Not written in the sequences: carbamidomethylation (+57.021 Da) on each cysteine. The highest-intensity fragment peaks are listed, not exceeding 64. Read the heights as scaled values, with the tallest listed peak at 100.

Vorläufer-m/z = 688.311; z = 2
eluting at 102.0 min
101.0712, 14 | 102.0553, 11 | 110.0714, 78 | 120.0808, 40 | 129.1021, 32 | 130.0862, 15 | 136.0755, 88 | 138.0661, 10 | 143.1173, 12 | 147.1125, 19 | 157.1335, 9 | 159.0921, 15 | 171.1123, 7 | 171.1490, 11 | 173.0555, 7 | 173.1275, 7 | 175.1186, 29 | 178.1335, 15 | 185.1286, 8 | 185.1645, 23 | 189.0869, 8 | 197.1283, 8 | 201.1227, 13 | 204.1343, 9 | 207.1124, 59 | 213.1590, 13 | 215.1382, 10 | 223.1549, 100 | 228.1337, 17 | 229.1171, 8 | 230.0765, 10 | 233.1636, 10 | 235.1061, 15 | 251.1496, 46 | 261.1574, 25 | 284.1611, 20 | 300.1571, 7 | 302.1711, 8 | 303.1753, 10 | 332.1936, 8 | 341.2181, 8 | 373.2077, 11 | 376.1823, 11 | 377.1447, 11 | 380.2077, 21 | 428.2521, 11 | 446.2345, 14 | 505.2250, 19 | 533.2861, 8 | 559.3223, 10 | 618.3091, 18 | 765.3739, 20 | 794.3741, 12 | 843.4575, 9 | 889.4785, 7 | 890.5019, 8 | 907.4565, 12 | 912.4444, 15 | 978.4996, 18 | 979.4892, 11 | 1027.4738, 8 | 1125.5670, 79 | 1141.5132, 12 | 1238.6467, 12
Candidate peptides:
1. AYNDFFLEDNK (confidence 0.99)
Molecular formula: C63H86N14O21
Share of listed intensity explained: 34%
Backbone bonds with an ion: 9 of 10
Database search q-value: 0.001
Organism: Mus musculus
Observed mass: 1374.607 Da
Termini: one end was not made by the enzyme
What each peak is: 147.1125 (y1) | 261.1574 (y2) | 376.1823 (y3) | 505.2250 (y4) | 618.3091 (y5) | 765.3739 (y6) | 912.4444 (y7) | 1027.4738 (y8) | 1141.5132 (y9) | 235.1061 (b2) | 129.1021 (y1-H2O) | 130.0862 (y1-NH3) | 207.1124 (a2) | 377.1447 (int(NDF)) | 102.0553 (immonium E) | 120.0808 (immonium F) | 136.0755 (immonium Y)

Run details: organism=Mus musculus. Conditions of this sample: genotype: wild type. Digestion of the proteins employed trypsin. How were the spectra acquired? On Q Exactive Plus, using HCD.